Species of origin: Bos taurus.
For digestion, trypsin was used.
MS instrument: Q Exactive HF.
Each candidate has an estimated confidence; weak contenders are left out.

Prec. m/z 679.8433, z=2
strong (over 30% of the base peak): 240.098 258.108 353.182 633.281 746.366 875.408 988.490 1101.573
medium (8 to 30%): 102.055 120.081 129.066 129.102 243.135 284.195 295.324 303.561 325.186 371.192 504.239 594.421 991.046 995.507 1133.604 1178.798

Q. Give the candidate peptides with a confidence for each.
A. EQLLELEAEER
Certainty: very strong

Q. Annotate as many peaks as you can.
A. 504.239 is y4; 633.281 is y5; 746.366 is y6; 875.408 is y7; 988.490 is y8; 1101.573 is y9; 258.108 is b2; 371.192 is b3; 240.098 is b2-H2O; 353.182 is b3-H2O; 102.055 is a1; 243.135 is internal LE